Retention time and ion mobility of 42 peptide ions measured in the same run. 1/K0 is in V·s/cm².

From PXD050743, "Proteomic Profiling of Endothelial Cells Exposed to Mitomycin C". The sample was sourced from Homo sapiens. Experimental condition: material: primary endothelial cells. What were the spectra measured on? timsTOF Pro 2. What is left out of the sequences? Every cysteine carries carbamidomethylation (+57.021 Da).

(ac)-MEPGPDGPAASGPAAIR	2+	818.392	31.4	1.064
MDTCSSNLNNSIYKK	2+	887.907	14.3	1.116
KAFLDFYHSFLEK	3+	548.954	48.6	0.854
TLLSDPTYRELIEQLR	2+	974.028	52.7	1.192
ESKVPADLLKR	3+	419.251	16.9	0.757
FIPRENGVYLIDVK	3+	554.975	37.7	0.829
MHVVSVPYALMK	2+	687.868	37.8	1.002
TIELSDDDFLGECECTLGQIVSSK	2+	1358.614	56.9	1.405
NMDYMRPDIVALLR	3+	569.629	53.5	0.809
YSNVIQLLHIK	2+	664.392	45.9	1.028
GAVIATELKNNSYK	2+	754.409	18.1	1.061
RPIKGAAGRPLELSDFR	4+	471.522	21.4	0.869
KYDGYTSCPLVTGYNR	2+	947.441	23.1	1.125
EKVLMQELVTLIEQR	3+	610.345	60.3	0.886
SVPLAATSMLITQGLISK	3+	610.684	59.4	0.922
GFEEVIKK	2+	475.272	16.3	0.839
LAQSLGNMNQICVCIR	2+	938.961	41.4	1.139
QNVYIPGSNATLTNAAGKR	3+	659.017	24.7	0.963
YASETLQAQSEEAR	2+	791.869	12.4	1.026
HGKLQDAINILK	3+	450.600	27.9	0.794
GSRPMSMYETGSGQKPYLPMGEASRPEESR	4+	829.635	25.4	1.081
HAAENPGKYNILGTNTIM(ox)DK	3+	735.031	22.5	1.019
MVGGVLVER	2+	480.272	23.2	0.832
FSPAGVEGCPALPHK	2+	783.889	23.2	1.066
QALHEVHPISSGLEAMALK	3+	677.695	33.9	0.922
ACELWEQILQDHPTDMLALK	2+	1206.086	59.8	1.378
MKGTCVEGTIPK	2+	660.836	13.3	0.991
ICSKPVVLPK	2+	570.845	16.2	0.926
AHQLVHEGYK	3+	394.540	7.1	0.743
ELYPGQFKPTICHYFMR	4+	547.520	42.5	0.896
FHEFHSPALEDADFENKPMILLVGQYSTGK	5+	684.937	51.8	0.968
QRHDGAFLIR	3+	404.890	15.0	0.757
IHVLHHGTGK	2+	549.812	5.8	0.891
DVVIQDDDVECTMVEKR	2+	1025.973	27.8	1.211
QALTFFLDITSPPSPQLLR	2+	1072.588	62.1	1.253
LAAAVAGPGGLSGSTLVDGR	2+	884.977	35.7	1.160
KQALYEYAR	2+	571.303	12.3	0.939
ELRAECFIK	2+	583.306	22.3	0.933
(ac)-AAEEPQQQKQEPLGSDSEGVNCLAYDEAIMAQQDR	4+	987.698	44.9	1.173
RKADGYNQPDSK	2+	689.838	5.3	0.957
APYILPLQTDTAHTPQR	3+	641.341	34.5	0.913
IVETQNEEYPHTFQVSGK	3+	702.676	22.1	0.944